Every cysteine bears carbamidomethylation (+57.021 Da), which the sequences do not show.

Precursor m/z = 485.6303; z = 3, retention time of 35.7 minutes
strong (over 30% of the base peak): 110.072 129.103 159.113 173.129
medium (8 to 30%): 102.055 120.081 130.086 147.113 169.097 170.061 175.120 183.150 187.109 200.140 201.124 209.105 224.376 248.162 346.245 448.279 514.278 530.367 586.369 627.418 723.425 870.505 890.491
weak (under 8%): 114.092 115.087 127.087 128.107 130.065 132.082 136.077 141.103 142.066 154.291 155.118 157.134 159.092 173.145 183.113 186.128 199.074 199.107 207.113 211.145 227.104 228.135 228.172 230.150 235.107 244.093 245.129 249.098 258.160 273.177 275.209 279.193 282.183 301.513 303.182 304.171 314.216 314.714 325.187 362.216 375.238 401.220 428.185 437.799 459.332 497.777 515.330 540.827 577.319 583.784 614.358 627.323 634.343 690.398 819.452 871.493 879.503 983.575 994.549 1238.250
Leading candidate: VKFPINEPAIAKK
Confidence: low, 50%
Competing matches: VKFPINEPALAKK (low, 50%)
These differ only by I and L, which have the same mass.
Ion assignments under the best match:
102.055 immonium E
120.081 immonium F
129.103 y1-H2O
130.086 y1-NH3
147.113 y1
211.145 b2-NH3
228.135 b4-NH3²⁺
228.172 b2
275.209 y2
314.216 y6²⁺
346.245 y3
375.238 b3
459.332 y4
530.367 y5
540.827 y10²⁺
614.358 y11²⁺
627.418 y6
870.505 y8
Further peaks fit a co-eluting peptide: SVSSVDGVHALVGAR/3 at m/z 485.26, with y1 175.120, b2 187.109, y5 515.330, y6 586.369, y7 723.425, y10 994.549

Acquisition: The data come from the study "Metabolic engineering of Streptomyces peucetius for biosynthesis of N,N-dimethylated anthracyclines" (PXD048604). The material is from Streptomyces peucetius subsp. caesius. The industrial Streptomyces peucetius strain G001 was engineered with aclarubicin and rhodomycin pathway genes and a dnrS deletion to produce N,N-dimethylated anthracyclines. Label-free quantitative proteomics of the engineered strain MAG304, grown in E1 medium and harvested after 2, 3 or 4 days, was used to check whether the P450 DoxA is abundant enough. Enzymatic digestion was performed using trypsin. Instrument: Q Exactive HF; fragmentation: HCD.